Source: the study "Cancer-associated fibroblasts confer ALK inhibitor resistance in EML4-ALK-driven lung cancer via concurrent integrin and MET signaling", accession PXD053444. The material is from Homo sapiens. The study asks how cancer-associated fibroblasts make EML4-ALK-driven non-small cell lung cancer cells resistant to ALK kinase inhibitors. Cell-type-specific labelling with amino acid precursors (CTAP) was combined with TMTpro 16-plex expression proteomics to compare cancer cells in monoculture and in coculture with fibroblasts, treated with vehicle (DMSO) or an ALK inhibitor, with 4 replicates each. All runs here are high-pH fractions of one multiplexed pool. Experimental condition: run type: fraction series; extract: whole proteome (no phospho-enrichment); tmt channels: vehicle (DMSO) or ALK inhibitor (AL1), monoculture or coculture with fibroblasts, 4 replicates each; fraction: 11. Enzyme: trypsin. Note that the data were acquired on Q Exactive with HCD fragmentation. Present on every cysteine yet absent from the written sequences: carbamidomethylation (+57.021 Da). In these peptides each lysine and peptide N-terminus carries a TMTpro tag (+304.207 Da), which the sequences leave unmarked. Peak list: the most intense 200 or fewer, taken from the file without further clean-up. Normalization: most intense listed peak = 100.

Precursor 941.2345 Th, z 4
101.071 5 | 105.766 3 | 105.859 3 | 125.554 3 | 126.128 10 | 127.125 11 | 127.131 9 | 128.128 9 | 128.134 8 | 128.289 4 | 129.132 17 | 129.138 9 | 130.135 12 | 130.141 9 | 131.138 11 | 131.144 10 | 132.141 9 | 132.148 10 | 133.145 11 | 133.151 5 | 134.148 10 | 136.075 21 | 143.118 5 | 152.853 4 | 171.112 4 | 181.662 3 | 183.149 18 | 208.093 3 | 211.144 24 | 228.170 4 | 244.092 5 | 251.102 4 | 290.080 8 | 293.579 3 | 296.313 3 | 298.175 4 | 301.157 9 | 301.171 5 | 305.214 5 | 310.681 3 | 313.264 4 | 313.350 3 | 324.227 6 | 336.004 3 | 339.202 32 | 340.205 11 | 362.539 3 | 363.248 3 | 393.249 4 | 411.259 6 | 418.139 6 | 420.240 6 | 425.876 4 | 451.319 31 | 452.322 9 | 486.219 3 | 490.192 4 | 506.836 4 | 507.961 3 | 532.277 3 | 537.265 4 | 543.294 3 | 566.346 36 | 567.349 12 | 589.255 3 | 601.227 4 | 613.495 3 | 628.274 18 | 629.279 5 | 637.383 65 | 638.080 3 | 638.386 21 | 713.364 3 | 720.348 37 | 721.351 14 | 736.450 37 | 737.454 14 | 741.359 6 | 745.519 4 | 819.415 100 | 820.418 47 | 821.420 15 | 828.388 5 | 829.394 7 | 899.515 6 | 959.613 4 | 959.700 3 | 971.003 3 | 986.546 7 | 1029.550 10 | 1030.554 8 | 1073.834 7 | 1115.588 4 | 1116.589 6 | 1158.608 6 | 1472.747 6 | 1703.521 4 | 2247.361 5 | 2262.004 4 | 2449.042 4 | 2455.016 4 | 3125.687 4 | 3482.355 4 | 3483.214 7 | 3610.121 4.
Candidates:
1. DANDVPIQCEISPLISYAGEGLESYVADK, fairly high
Mods: only the fixed ones
Chemical formula: C153[13C]14H263N35[15N]4O56S
Calculated monoisotopic mass: 3760.9003 Da
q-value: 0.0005
From protein: UDP-N-acetylhexosamine pyrophosphorylase (UAP1, Q16222)
Protein's organism: Homo sapiens
Precursor neutral mass: 3760.909 Da
Order not shown by the fragments: A2-D4, P6-I7, Q8-E10, I11-L22
Peak labels: 819.415 [b5], 637.383 [y3], 820.418 [b5 iso1], 736.450 [y4], 720.348 [b4], 566.346 [y2], 339.202 [internal-PIQ], 451.319 [y1], 211.144 [internal-PI], 136.075 [Imm-Y], 638.386 [y3 iso1], 183.149 [internal-PI-CO], 628.274 [internal-PIQCE], 129.132 [reporter], 821.420 [b5 iso2], 721.351 [b4 iso1], 737.454 [y4 iso1], 130.135 [reporter], 567.349 [y2 iso1], 133.145 [reporter], 131.138 [reporter], 127.125 [reporter], 340.205 [internal-PIQ iso1], 131.144 [reporter], 134.148 [reporter], 1029.550 [b7], 132.148 [reporter], 126.128 [reporter], 132.141 [reporter], 128.128 [reporter], 127.131 [reporter], 129.138 [reporter], 452.322 [y1 iso1], 130.141 [reporter], 1030.554 [b7 iso1], 290.080 [internal-CE], 128.134 [reporter], 986.546 [y6], 418.139 [internal-QCE], 411.259 [internal-ISPL], 899.515 [y5], 1158.608 [y19 2+], 1116.589 [y7 iso1], 741.359 [internal-PIQCEI], 420.240 [b1], 324.227 [internal-PLI], 244.092 [internal-GEG], 143.118 [internal-GL-CO], 629.279 [internal-PIQCE iso1], 101.071 [Imm-Q], 133.151 [reporter], 305.214 [cleaved tag], 1115.588 [y7], 490.192 [internal-CEIS], 251.102 [internal-SY], 171.112 [internal-GL], 298.175 [internal-ISP], 310.681 [y3-NH3 2+]